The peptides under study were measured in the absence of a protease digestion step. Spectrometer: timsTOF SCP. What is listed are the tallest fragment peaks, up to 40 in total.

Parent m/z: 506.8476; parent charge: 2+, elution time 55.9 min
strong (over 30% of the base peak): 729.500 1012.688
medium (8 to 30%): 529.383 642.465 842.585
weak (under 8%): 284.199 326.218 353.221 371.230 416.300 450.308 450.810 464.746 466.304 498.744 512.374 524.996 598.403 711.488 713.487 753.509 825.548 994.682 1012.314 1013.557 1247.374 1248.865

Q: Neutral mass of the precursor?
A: 1011.681 Da, obtained as 2 × (m/z − 1.00728).

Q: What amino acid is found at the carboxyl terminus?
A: Leucine or isoleucine (L/I).

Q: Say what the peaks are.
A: y3 +RKL (416.300), y4 +L (529.383), y5 +I (642.465), y6 +S (729.500), y7 +L (842.585), b3 +GLL (284.199), b4 +S (371.230), y6-H2O (711.488), b4-H2O (353.221), b5-H2O (466.304), p (1012.688)

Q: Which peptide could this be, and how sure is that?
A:
- GLLSILRKL	99%

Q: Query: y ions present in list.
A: y3, y4, y5, y6 and y7.

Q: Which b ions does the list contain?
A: b3 and b4.

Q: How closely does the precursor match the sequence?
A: m/z (calc) = 506.8475; error = +0.2 ppm.

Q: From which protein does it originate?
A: ADP-ribosylation factor-like protein 3 (ARL3, P36405), residues 2 to 10.